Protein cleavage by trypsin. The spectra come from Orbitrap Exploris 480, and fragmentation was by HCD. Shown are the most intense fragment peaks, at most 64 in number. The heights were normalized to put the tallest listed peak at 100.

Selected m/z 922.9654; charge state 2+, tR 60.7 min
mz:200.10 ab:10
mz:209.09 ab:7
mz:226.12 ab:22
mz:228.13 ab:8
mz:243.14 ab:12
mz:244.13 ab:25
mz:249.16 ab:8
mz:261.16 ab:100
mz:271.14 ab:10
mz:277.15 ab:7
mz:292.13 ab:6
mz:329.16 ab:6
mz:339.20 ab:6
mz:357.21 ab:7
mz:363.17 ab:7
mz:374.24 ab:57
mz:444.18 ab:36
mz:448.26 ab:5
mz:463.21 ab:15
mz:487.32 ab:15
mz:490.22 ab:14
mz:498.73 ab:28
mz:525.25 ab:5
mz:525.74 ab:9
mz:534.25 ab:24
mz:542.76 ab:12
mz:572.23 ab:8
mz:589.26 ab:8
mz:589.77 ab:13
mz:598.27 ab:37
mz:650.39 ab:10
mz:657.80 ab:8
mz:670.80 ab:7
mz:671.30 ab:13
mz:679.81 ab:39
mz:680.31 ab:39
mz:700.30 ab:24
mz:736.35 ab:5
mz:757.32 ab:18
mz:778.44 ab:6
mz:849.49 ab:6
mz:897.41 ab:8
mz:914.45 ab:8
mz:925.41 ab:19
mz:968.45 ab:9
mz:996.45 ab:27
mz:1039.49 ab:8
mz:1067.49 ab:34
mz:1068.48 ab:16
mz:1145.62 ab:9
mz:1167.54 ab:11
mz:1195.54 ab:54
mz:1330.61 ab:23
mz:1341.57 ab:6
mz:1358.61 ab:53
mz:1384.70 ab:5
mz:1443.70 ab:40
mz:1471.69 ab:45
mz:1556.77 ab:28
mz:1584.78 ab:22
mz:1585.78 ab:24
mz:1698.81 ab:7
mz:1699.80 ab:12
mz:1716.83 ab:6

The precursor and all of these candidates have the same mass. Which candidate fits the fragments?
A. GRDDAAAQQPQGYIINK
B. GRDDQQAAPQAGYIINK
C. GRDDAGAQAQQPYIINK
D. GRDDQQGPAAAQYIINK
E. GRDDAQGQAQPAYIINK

Answer: D, GRDDQQGPAAAQYIINK.

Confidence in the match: secure
Peak annotations: 200.10 -> int AQ | 226.12 -> int GPA | 228.13 -> int IN | 243.14 -> y2-H2O | 244.13 -> y2-NH3 | 249.16 -> int YI-CO | 261.16 -> y2 | 271.14 -> int AAQ | 277.15 -> int YI | 292.13 -> int QY | 329.16 -> b3 | 357.21 -> y3-NH3 | 363.17 -> int AQY | 374.24 -> y3 | 444.18 -> b4 | 463.21 -> b9++ | 487.32 -> y4 | 490.22 -> b10-NH3++ | 498.73 -> b10++ | 525.25 -> b11-H2O++ | 525.74 -> b11-NH3++ | 534.25 -> b11++ | 589.26 -> b12-H2O++ | 589.77 -> b12-NH3++ | 598.27 -> b12++ | 650.39 -> y5 | 670.80 -> b13-H2O++ | 671.30 -> b13-NH3++ | 679.81 -> b13++ | 680.31 -> b13++ M+1 | 700.30 -> b6 | 736.35 -> b14++ | 757.32 -> b7 | 778.44 -> y6 | 849.49 -> y7 | 897.41 -> a9 | 914.45 -> prec-NH3++ | 925.41 -> b9 | 968.45 -> a10 | 996.45 -> b10 | 1039.49 -> a11 | 1067.49 -> b11 | 1145.62 -> y11 | 1195.54 -> b12 | 1330.61 -> a13 | 1341.57 -> b13-NH3 | 1358.61 -> b13 | 1443.70 -> a14 | 1471.69 -> b14 | 1584.78 -> b15 | 1585.78 -> b15 M+1 | 1698.81 -> b16